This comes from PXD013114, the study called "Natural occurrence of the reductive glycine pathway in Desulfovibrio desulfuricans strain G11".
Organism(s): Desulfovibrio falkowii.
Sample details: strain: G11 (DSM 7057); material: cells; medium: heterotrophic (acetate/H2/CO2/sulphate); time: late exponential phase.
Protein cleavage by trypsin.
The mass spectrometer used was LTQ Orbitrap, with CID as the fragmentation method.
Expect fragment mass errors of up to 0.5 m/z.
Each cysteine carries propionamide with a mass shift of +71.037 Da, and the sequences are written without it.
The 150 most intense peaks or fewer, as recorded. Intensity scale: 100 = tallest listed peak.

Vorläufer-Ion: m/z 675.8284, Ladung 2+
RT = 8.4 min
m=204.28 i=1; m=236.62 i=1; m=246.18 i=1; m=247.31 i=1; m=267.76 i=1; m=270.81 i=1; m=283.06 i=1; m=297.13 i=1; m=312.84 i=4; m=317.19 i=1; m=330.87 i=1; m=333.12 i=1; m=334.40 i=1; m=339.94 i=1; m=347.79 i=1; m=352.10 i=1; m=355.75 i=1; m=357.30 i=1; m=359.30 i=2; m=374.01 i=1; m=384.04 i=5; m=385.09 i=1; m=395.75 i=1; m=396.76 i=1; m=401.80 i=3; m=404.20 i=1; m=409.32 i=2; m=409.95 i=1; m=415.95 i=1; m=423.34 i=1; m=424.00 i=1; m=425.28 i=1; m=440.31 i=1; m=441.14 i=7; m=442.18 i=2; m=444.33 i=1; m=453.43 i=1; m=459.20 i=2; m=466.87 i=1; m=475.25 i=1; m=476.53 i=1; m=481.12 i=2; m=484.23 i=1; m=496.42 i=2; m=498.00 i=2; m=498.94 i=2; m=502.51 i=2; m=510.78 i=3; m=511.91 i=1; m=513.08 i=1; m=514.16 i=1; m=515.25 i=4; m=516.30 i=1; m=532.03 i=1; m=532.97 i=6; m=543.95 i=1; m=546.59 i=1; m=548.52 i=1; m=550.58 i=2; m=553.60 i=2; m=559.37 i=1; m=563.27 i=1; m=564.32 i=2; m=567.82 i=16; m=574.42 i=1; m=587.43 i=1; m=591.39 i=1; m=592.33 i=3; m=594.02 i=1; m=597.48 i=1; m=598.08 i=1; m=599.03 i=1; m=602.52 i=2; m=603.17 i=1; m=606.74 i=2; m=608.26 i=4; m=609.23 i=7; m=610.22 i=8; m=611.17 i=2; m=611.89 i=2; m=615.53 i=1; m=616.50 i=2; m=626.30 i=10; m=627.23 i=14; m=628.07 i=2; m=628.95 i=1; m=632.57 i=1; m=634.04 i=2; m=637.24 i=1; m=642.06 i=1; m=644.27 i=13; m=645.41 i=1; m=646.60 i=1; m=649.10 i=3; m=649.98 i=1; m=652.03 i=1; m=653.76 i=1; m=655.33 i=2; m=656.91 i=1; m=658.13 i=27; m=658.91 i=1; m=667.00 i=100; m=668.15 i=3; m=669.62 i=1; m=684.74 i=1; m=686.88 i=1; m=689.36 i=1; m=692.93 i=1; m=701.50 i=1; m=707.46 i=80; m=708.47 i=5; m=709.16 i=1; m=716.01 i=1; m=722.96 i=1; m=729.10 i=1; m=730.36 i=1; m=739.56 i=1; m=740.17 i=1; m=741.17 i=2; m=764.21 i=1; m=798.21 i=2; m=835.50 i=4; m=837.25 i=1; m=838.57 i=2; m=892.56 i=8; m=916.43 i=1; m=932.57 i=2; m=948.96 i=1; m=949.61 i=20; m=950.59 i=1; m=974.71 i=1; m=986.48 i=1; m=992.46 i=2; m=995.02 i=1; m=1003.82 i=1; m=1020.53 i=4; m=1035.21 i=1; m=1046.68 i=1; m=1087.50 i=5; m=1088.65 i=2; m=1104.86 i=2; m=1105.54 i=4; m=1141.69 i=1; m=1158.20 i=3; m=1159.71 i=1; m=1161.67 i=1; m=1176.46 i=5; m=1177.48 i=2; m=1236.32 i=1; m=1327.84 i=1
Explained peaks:
707.46	y7+
835.50	y8+
892.56	y9+
949.61	y10+
1020.53	y11+
510.78	y11++
567.82	y12++
644.27	b7+
1105.54	b12+
1176.46	b13+
592.33	y6-H2O+
384.04	b4-H2O+
441.14	b5-H2O+
626.30	b7-H2O+
627.23	b7-NH3+
1087.50	b12-H2O+
667.00	prec-H2O++
385.09	b4-H2O+ M+1
628.07	b7-NH3+ M+1
645.41	b7+ M+1
708.47	y7+ M+1
950.59	y10+ M+1
1088.65	b12-H2O+ M+1
1177.48	b13+ M+1
Potential peptides: {"ESNAGGQPGGHLAR": "high, 99%"}
Modifications: none | Bond coverage: 8 of 13 | Protein: Aldehyde ferredoxin oxidoreductase C-terminal domain-containing protein (Defa_04250, A0ABQ0E5E6) | Precursor neutral mass: 1349.642 Da